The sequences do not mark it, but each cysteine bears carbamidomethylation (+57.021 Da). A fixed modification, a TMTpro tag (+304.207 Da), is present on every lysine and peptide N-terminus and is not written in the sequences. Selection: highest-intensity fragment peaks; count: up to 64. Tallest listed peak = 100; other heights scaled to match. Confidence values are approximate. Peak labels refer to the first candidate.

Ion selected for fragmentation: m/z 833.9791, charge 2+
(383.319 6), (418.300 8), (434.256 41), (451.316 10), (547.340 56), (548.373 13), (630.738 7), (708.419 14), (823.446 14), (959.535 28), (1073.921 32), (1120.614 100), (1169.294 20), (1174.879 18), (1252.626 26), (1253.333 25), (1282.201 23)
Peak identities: 434.26: b1; 451.32: y1; 547.34: b2; 708.42: y3; 823.45: y4; 959.54: b6; 1120.61: y7
Possible peptides:
* EIPSLDQEK - 99%
Molecular formula: C61[13C]14H125N13[15N]4O24
Precursor mass error: +0.1 ppm
Explained intensity: 60%
Bonds covered: 5 of 8
Protein: Latent-transforming growth factor beta-binding protein 1 (LTBP1, Q14766)
Taxon: Homo sapiens
Precursor neutral mass: 1665.944 Da
Order not fixed by the main ion series: P3-L5, Q7-E8

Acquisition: Organism: Homo sapiens. Sample details: run type: fraction series; extract: whole proteome (no phospho-enrichment); tmt channels: vehicle (DMSO) or ALK inhibitor (AL1), monoculture or coculture with fibroblasts, 4 replicates each; fraction: 11. Digest: trypsin. These spectra were measured on Q Exactive.